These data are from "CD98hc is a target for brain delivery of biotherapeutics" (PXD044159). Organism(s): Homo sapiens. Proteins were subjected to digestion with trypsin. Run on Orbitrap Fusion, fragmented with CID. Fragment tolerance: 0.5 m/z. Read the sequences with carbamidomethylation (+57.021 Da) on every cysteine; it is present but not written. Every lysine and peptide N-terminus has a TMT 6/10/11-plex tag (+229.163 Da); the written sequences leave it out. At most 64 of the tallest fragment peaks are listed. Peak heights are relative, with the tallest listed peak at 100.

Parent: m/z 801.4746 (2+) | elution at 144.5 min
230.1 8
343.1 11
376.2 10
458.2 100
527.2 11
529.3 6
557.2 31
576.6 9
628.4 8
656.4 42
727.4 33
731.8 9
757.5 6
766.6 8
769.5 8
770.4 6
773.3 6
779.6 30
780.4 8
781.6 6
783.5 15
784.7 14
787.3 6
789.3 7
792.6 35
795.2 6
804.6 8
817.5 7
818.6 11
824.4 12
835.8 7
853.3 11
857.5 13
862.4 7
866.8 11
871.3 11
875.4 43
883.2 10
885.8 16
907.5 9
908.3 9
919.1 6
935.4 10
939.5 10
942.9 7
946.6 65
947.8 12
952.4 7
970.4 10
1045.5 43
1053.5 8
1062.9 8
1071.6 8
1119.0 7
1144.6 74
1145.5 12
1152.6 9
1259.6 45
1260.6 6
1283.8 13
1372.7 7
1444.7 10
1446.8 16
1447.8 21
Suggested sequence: LDVVAGSVTVLSGR [0.99]
Theoretical neutral mass: 1600.9351 Da | Bonds covered: 10 of 13 | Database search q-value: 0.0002 | Protein: EMILIN-1 (EMILIN1, Q9Y6C2) | Protein positions: 369-382 | Taxon: Homo sapiens | Neutral mass: 1600.935 Da
Ion assignments:
458.2 → b2
1144.6 → y12
946.6 → y10
1259.6 → y13
875.4 → y9
1045.5 → y11
656.4 → b4
792.6 → prec-18^2
727.4 → b5
557.2 → b3
857.5 → y9-18
1283.8 → b11
1145.5 → y12 M+1
343.1 → b1
871.3 → b7
818.6 → y8
970.4 → b8
1152.6 → b10-18
1071.6 → b9
1053.5 → b9-18
628.4 → a4
952.4 → b8-18
529.3 → a3
1260.6 → y13 M+1